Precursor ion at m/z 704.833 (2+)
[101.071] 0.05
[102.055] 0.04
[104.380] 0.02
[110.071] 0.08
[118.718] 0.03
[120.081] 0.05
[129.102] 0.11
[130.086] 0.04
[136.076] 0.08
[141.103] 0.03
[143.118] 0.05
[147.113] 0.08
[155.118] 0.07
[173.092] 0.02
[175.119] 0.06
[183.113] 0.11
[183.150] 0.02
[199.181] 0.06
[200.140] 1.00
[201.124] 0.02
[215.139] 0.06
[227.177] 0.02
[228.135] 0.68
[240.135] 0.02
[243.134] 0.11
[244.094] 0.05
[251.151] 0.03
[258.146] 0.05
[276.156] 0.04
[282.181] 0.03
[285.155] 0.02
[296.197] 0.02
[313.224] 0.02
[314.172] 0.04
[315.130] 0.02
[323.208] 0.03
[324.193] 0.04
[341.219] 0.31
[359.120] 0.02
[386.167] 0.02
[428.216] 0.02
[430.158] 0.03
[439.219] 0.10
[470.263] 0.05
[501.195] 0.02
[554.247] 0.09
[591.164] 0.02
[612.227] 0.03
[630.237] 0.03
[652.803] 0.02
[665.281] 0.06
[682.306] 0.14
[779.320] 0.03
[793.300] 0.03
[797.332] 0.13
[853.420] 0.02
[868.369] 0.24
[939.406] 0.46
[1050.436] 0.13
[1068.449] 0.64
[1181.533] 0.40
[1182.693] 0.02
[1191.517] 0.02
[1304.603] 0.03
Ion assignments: {"a2": 200.140, "b2": 228.135, "y9": 1068.449, "y8": 939.406, "y10": 1181.533, "b3": 341.219, "y7": 868.369, "y5": 682.306, "y6": 797.332, "y9-18": 1050.436, "internal IE": 243.134, "y1-18": 129.102, "y3": 439.219, "y4": 554.247, "y1": 147.113, "imm(Y)": 136.076, "internal IE-28": 215.139, "internal LI-28": 199.181, "y5-17": 665.281, "imm(Q)": 101.071, "y2-18": 258.146, "b4": 470.263, "internal DQ": 244.094, "internal IEA": 314.172, "imm(E)": 102.055, "y1-17": 130.086, "b3-17": 324.193, "y2": 276.156, "internal ADQD": 430.158, "b3-18": 323.208, "y6-18": 779.320, "a3": 313.224, "internal LI": 227.177, "internal DQD": 359.120, "internal ADQ": 315.130, "internal AADQ": 386.167}
Proposed peptides: {"NLIEAADQDYEK": "99%"}
PTMs: none
Calculated mass: 1407.6518 Da
Matched intensity: 85%
Bonds covered: 10 of 11
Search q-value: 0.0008
Precursor neutral mass: 1407.651 Da
Residues whose order the peaks leave open: N1-L2

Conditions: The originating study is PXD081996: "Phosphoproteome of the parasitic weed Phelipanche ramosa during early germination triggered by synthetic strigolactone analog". Protease: trypsin. Mass spectrometer: Orbitrap Exploris 240. Fragmentation method: HCD.